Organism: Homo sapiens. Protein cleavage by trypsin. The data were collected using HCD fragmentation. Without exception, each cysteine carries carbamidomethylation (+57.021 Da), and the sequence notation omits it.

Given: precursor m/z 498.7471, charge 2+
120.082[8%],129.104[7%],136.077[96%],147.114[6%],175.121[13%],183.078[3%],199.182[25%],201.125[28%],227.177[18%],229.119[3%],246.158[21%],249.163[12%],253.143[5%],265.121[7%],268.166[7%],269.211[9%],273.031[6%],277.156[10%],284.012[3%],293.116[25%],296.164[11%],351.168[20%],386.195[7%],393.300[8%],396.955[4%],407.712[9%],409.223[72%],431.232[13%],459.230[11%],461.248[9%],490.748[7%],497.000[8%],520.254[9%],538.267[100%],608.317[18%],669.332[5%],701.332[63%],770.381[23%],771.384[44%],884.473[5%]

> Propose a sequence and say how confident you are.
- [-17.0265]-QALYEYAR | 99%

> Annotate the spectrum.
538.267 y4, 136.077 imm Y, 409.223 y3, 701.332 y5, 293.116 internal YE, 246.158 y2, 351.168 y5^2+, 431.232 a4, 175.121 y1, 249.163 internal LY-CO, 459.230 b4, 296.164 b3, 277.156 internal LY, 407.712 y6^2+, 520.254 y4-H2O, 268.166 a3, 265.121 internal YE-CO, 183.078 b2

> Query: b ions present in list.
b2, b3 and b4.

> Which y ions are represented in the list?
y1, y2, y3, y4, y5 and y6.

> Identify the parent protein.
Lipid droplet-regulating VLDL assembly factor AUP1 (AUP1, Q9Y679), residues 391 to 398.